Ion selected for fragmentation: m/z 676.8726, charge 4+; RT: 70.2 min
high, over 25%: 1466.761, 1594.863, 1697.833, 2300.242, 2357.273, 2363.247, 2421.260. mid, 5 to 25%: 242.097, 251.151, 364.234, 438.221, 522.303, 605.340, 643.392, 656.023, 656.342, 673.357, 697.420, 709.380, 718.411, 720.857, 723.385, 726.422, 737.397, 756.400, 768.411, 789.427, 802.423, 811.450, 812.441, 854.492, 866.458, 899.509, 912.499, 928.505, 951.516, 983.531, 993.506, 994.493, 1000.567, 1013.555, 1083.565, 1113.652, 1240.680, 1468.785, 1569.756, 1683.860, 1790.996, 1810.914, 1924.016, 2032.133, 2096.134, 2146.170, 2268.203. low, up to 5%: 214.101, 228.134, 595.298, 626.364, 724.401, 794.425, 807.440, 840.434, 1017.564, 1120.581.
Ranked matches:
* GLIGPGNLQM[Oxidation]IKPENLTH[Carbamidomethyl]IFVSPR (confidence 0.80)
* GLIGP[Oxidation]GNLQMIKPENLTH[Carbamidomethyl]IFVSPR (confidence 0.10)
The doubt is over which residue is modified.
Protein match: Sedoheptulose-bisphosphatase (CAALFM_C207420WA, A0A1D8PHW0)
Precursor neutral mass: 2703.461 Da
Peak identities, assuming the first: 605.34 = y5, 718.41 = y6, 912.50 = y7, 1013.56 = y8, 1240.68 = y10, 1466.76 = y12, 1594.86 = y13, 854.49 = y14²⁺, 2096.13 = y17, 737.40 = y18³⁺, 756.40 = y19³⁺, 2421.26 = y21, 789.43 = y13-NH3²⁺, 1791.00 = y15-CH4SO, 983.53 = y16-NH3²⁺, 2032.13 = y17-CH4SO, 2146.17 = y18-CH4SO, 2300.24 = y20-CH4SO, 2357.27 = y21-CH4SO, 522.30 = internal LTH[Carbamidomethyl]I

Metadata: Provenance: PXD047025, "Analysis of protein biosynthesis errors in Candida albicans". Organism of origin: Candida albicans. Experimental condition: strain: T0; genotype: wild type; material: cells; medium: YPD; time: exponential phase (OD 1.0-1.5). The digestion used trypsin. Instrument of acquisition: Q Exactive.